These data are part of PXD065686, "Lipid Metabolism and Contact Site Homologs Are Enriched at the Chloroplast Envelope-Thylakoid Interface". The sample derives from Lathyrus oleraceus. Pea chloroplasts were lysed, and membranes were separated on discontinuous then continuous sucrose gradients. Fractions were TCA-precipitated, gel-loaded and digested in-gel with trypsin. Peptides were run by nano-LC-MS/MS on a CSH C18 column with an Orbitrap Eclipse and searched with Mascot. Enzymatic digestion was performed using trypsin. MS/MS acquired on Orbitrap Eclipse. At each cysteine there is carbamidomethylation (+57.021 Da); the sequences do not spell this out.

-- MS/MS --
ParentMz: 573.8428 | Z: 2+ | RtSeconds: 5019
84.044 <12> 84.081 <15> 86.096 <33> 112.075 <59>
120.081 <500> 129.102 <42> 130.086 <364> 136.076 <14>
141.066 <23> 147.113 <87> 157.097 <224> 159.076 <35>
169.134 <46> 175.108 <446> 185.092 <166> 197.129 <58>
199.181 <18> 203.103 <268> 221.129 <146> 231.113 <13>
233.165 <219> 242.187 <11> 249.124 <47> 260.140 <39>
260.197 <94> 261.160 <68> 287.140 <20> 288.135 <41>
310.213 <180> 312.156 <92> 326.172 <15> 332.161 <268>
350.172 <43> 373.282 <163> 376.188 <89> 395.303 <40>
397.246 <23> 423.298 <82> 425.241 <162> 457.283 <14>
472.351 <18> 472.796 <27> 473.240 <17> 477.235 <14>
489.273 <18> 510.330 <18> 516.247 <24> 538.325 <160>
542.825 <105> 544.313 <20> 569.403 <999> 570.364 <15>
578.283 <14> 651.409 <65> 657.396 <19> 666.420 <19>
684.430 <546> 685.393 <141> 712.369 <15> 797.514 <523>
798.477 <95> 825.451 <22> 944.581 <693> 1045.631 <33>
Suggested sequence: TTFLDPVLIK
Certainty: 99%
Mods: none
Molecular formula: C55H91N11O15
Calculated monoisotopic mass: 1145.6696 Da
Precursor error: +1.3 ppm
Share of listed intensity explained: 84%
From protein: Germin-like protein (KIW84_045737, A0A9D4XNZ2)
Residues: 210-219
Protein's organism: Pisum sativum
Observed mass: 1145.671 Da
Identified fragments: y5 = 569.403 | y8 = 944.581 | y6 = 684.430 | y7 = 797.514 | immonium F = 120.081 | a2 = 175.108 | y1-NH3 = 130.086 | b2 = 203.103 | b3-H2O = 332.161 | int(FL-CO) = 233.165 | int(PVL) = 310.213 | b2-H2O = 185.092 | y3 = 373.282 | int(LDPV) = 425.241 | int(TF-CO) = 221.129 | y2 = 260.197 | int(DPV) = 312.156 | int(FLD) = 376.188 | y1 = 147.113 | int(PVLI) = 423.298 | int(FL) = 261.160 | int(PV) = 197.129 | int(TF) = 249.124 | int(PV-CO) = 169.134 | b3 = 350.172 | y1-H2O = 129.102 | immonium L/I = 86.096 | y9 = 1045.631 | y8^2 = 472.796 | y6-H2O = 666.420 | y4 = 472.351 | int(FLDP) = 473.240 | immonium K-NH3 = 84.081 | int(LDP) = 326.172 | b5 = 578.283 | int(TFLD) = 477.235 | int(TF-H2O) = 231.113 | y2-H2O = 242.187